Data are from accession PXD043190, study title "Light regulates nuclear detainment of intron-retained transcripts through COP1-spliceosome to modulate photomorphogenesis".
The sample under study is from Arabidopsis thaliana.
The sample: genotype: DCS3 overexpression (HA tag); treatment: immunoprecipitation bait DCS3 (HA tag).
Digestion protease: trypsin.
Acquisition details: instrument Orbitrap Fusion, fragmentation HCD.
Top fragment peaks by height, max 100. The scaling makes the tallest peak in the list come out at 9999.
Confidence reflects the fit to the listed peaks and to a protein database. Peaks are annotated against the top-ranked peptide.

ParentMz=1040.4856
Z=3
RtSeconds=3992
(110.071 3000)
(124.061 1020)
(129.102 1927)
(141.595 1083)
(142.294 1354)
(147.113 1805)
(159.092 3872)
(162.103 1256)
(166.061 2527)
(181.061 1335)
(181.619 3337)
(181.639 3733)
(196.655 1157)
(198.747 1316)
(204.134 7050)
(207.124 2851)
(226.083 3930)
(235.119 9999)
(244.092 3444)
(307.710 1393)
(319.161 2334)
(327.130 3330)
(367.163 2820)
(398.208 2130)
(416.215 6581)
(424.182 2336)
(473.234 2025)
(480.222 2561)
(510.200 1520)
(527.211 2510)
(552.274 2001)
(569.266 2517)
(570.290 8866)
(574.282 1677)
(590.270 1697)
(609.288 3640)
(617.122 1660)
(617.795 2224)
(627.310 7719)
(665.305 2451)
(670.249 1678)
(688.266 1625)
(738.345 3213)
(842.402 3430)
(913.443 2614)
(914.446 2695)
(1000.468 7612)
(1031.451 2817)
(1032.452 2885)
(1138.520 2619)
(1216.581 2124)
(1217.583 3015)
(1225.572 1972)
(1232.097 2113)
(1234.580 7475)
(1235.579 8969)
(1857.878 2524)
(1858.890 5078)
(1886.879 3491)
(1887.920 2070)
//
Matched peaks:
ion	m/z
immonium H	110.07
y1-H2O	129.10
y1	147.11
immonium W	159.09
y2	204.13
internal-PH-CO	207.12
b2-H2O	226.08
internal-PH	235.12
b2	244.09
y3	319.16
internal-GPN[Deamidated]G	327.13
internal-PGPN[Deamidated]	367.16
y4	416.22
internal-PGPN[Deamidated]G	424.18
y5	473.23
internal-PHSAS	480.22
b5-H2O	527.21
y12++	569.27
y6	570.29
y13-NH3++	609.29
y13++	617.80
y7	627.31
y8-NH3	738.35
y9	842.40
y10	913.44
y10 isotope	914.45
y11	1000.47
y13-H2O	1216.58
y13-H2O isotope	1217.58
y13	1234.58
y13 isotope	1235.58
Best match: ENETALSGPRPMEWSTVPHSASQGPGPN[Deamidated]GK - fairly high
Calculated mass: 3118.4414 Da
Precursor error: -2.1 ppm
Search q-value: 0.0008
Taxon: Arabidopsis thaliana
Order taken from the database: E1-N2, E3-V17, S22-Q23